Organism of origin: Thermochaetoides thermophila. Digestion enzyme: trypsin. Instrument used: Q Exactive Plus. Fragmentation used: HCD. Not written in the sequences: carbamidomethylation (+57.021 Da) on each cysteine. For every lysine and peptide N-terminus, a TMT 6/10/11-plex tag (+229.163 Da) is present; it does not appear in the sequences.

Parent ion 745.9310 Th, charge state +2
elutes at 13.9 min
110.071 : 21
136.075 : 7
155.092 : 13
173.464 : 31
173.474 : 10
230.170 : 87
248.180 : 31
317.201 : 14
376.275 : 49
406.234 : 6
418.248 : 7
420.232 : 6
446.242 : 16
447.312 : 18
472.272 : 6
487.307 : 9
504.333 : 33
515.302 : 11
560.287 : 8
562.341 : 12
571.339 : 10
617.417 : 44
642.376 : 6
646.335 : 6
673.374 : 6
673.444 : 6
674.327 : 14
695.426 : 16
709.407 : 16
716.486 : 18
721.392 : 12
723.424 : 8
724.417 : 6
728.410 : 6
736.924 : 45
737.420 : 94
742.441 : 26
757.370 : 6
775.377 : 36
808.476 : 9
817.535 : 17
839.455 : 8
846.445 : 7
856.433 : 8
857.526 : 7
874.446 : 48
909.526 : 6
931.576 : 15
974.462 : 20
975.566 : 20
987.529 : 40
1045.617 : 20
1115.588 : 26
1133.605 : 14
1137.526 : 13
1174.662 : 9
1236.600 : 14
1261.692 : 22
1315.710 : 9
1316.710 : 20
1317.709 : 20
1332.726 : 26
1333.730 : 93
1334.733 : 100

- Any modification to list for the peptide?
  No, none.

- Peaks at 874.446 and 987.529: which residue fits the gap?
  The spacing of 113.083 matches leucine or isoleucine (L/I), whose residue mass is 113.084.

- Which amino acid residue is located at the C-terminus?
  K, that is, lysine.

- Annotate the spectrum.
  y1 = 376.275 | y2 = 504.333 | y3 = 617.417 | y4 = 716.486 | y5 = 817.535 | y6 = 931.576 | y7 = 1045.617 | y8 = 1174.662 | b1 = 317.201 | b2 = 446.242 | b3 = 560.287 | b4 = 674.327 | b5 = 775.377 | b6 = 874.446 | b7 = 987.529 | b8 = 1115.588 | y2-NH3 = 487.307 | b5-H2O = 757.370 | b6-H2O = 856.433 | a2 = 418.248 | a4 = 646.335 | a6 = 846.445 | precursor-H2O++ = 736.924 | precursor-NH3++ = 737.420 | whole tag = 230.170

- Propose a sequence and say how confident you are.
  SENNTVLQK [99%]

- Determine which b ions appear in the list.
  b1, b2, b3, b4, b5, b6, b7 and b8.

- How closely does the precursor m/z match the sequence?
  That is an error of -2.1 ppm, since the calculated m/z is 745.9326.

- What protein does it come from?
  Calcium ion binding protein (CTHT_0049410, G0SB95, Chaetomium thermophilum), residues 82 to 90.

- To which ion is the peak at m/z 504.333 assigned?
  What appears at m/z 504.333 is y2, namely the last 2 residues (QK), charge 1+.